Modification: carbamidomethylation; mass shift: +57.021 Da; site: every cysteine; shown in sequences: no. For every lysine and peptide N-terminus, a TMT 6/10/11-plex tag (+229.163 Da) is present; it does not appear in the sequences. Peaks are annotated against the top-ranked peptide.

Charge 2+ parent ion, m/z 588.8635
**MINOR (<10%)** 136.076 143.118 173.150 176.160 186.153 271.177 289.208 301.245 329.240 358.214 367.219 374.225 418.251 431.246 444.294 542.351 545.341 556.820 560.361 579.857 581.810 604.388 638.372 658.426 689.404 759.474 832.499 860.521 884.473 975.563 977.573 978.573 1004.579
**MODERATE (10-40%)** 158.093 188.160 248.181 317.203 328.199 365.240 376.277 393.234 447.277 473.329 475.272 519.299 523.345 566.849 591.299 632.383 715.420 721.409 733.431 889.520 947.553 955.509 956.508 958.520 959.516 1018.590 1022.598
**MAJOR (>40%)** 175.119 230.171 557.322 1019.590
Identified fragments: whole tag at 230.171, y1 at 175.119, b5 at 733.431, b4 at 632.383, b3 at 519.299, b7 at 889.520, y1-NH3 at 158.093, b1 at 317.203, b5-H2O at 715.420, y3-NH3 at 328.199, y8 at 860.521, a1 at 289.208, b2 at 418.251, b6 at 832.499, a4 at 604.388, p-H2O^2 at 579.857, y7 at 759.474, y5 at 545.341, y6 at 658.426, y4 at 444.294, y2-NH3 at 271.177
Sequence: STTITVGLR
Confidence in the match: near certain, 99%
Modified residues: only the fixed ones
Formula: C48[13C]4H94N13[15N]O16
Theoretical neutral mass: 1175.7077 Da
Intensity explained: 36%
Backbone bonds with an ion: 8 of 8
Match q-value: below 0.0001
Organism: Mus musculus
Neutral mass: 1175.712 Da
Order taken from the database: none

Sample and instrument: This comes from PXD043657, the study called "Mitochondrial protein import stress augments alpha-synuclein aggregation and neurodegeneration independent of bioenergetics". Taxon: Mus musculus. Triton X-100 insoluble spinal cord fraction, EasyPep trypsin/Lys-C digestion, TMT labelling, pooled, high-pH reversed-phase fractionation into 8 fractions, 135 min nanoLC gradient, Orbitrap Fusion Lumos, MS2 at 50k resolution. Experimental condition: material: spinal cord, Triton X-100 insoluble fraction; extract: 0.5% Triton X-100 insoluble fraction. The proteins had been digested by trypsin. Which instrument? Orbitrap Fusion Lumos.